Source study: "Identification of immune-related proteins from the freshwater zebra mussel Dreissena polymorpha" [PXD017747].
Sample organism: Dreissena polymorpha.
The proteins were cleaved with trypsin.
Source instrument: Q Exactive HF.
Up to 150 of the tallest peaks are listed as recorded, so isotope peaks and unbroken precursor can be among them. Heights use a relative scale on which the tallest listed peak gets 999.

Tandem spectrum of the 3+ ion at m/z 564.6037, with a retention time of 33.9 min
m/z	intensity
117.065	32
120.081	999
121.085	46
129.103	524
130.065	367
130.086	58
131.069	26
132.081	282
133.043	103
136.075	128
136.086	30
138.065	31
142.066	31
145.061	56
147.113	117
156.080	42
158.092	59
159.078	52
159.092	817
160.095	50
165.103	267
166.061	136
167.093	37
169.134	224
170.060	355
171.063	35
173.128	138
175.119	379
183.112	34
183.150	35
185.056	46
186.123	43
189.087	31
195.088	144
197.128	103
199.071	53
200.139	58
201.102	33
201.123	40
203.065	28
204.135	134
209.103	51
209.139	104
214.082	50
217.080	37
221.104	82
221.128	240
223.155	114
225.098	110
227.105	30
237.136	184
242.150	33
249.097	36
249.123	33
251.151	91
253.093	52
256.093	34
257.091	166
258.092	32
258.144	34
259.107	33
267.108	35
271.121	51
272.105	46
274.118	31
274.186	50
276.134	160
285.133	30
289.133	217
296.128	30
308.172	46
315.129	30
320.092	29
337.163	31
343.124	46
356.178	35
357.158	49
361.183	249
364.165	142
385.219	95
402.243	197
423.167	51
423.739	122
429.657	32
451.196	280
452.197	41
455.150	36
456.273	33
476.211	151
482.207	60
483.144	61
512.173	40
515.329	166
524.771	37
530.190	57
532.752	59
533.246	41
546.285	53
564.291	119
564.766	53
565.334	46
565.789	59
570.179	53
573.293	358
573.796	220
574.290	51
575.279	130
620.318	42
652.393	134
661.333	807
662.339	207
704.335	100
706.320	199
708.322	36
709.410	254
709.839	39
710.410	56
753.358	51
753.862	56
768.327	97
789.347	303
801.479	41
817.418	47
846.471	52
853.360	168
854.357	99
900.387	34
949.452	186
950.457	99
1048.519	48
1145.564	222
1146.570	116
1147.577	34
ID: WSGSEPVC(+57.02)KPISC(+57.02)GK
Reliability: 99%
Mods: carbamidomethylation on C8 and carbamidomethylation on C13
Elemental formula: C72H114N20O23S2
Precursor mass error: +5.1 ppm
Bonds covered: 10 of 14
Source protein: Sushi, von Willebrand factor type A, EGF and pentraxin domain-containing protein 1 (DPMN_082738, A0A9D3Y9T2)
Residues: 1952-1966
Observed mass: 1690.789 Da
Assignments:
* 159.09 = imm(W)
* 661.33 = y6
* 129.10 = y1-H2O
* 573.29 = y10++
* 451.20 = y4
* 1145.56 = y10
* 573.80 = y10++ isotope
* 662.34 = y6 isotope
* 949.45 = y8
* 364.17 = y3
* 204.14 = y2
* 147.11 = y1
* 1146.57 = y10 isotope
* 133.04 = imm(C(cam))
* 950.46 = y8 isotope
* 130.09 = y1-NH3
* 753.86 = y14++ isotope
* 753.36 = y14++
* 160.10 = imm(W) isotope
* 357.16 = int(PVC(+57.02))
* 1048.52 = y9
* 186.12 = y2-H2O
* 452.20 = y4 isotope
* 709.84 = y13++
* 524.77 = y9++
* 1147.58 = y10 2nd isotope
* 274.12 = b2